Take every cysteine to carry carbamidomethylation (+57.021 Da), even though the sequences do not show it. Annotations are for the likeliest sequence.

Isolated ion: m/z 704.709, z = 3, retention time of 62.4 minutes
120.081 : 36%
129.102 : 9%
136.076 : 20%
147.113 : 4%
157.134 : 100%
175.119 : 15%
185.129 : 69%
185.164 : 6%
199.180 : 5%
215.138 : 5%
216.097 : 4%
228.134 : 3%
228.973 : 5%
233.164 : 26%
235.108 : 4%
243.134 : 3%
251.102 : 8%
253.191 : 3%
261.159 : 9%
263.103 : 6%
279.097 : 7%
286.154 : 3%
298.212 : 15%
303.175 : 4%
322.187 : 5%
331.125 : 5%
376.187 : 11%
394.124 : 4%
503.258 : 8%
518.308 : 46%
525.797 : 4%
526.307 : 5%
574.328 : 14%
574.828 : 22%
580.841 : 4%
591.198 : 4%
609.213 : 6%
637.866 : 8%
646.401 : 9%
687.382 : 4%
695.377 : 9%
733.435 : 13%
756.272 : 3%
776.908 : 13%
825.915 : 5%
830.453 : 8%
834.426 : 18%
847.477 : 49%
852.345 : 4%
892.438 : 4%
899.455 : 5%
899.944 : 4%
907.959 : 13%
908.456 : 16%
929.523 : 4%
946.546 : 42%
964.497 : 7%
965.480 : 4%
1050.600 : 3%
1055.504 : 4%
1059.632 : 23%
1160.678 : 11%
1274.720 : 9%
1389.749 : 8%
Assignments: y1 (175.12), y2 (322.19), y4 (518.31), y5 (646.40), y6 (733.44), y7 (847.48), y8 (946.55), y9 (1059.63), y10 (1160.68), y10^2 (580.84), y11 (1274.72), y11^2 (637.87), y12 (1389.75), y12^2 (695.38), y13^2 (776.91), y14^2 (834.43), y15^2 (907.96), y16^2 (964.50), b2 (185.13), b3 (298.21), y7-NH3 (830.45), y8-NH3 (929.52), y14-NH3^2 (825.92), a2 (157.13), internal TL (215.14), internal NT (216.10), internal LF-CO (233.16), internal FD-CO (235.11), internal DY-CO (251.10), internal LF (261.16), internal FD (263.10), internal DY (279.10), internal DNT (331.13), internal LFD (376.19), internal DYD (394.12), imm. F (120.08), imm. Y (136.08), y15^2 M+1 (908.46)
Candidates, best first:
1. AILFDYDNTLVNSKPVFR, very high
Mods: none
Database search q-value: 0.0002
Neutral mass: 2111.105 Da
Order not fixed by the main ion series: A1-I2, P15-V16

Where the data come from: The sample: organism: Metallosphaera javensis and Candidatus Micrarchaeota ARM-1; material: whole cells; treatment: co-culture with symbiont ARM-1. The digesting enzyme was trypsin. Spectra from Orbitrap Exploris 480, fragmentation method HCD.